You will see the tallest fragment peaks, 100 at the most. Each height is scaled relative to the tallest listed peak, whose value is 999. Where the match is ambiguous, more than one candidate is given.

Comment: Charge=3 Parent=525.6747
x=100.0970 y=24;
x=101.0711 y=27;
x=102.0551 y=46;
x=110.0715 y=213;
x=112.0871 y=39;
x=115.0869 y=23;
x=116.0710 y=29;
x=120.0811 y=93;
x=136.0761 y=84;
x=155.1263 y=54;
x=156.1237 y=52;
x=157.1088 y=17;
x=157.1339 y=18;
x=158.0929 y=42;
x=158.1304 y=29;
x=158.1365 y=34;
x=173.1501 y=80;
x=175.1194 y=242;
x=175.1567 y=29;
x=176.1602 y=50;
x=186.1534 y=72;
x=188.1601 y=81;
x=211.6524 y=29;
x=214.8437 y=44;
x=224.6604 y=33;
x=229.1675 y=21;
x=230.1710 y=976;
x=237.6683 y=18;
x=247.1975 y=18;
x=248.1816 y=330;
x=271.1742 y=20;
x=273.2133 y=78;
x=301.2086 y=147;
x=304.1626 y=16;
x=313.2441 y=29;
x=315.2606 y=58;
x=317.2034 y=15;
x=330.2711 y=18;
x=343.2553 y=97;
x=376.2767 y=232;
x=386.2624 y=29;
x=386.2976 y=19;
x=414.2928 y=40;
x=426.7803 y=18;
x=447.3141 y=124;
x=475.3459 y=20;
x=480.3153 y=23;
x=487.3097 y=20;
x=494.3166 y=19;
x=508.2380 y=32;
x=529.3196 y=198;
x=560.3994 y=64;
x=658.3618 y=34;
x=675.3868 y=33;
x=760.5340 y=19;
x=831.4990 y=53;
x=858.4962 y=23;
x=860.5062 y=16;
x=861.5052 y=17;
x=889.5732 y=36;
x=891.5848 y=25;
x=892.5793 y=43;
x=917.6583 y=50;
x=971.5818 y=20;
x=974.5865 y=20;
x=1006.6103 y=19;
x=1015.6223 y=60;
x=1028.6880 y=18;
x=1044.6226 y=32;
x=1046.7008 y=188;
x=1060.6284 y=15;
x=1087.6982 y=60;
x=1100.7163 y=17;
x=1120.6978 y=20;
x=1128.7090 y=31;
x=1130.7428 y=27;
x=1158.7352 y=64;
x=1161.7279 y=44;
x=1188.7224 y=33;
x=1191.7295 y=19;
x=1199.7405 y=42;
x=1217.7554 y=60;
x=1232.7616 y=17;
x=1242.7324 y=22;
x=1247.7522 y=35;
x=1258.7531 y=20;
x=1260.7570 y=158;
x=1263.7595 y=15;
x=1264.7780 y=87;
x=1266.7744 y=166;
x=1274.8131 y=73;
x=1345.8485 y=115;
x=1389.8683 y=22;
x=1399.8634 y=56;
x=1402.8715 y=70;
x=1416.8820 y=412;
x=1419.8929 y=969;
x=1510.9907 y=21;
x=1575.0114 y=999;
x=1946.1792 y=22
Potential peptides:
- (tmt)-ALDEK(tmt)IAK(tmt) (almost certain, 99%)
PTMs: a TMT 6/10/11-plex tag on the N-terminus, a TMT 6/10/11-plex tag on K5 and a TMT 6/10/11-plex tag on K8; Elemental formula: C63[13C]12H130N13[15N]3O19; Calculated mass: 1574.0012 Da; Explained intensity: 41%; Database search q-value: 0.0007; Source protein: Nucleolar GTP-binding protein 2 (GNL2, Q13823); Position in protein: 599-606; Precursor neutral mass: 1574.002 Da; Residues the ladder does not order: none
Explained peaks: imm(E) at 102.0551, intact tag at 230.1710, a1 at 273.2133, b1 at 301.2086, y1 at 376.2767, a2 at 386.2976, b2 at 414.2928, y2 at 447.3141, b3 at 529.3196, y3 at 560.3994, b4 at 658.3618, y4 at 917.6583, b5 at 1015.6223, y5-H2O at 1028.6880, y5 at 1046.7008, a6 at 1100.7163, b6 at 1128.7090, y6 at 1161.7279, b7 at 1199.7405, y7 at 1274.8131, prec at 1575.0114

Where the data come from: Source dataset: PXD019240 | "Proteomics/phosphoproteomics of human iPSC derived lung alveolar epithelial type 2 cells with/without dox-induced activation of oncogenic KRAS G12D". Sample origin: Homo sapiens. Recorded for this sample: strain: iPSC line with NKX2-1 GFP and SFTPC tdTomato reporters; material: iPSC-derived alveolar epithelial type 2 cells; genotype: doxycycline-inducible KRAS G12D in AAVS1; extract: whole proteome; tmt mix: doxycycline vs vehicle. Digestion was done with trypsin. Note that the instrument was Q Exactive HF-X. Fragment m/z values are singly charged equivalents where a charge could be assigned, and as recorded otherwise.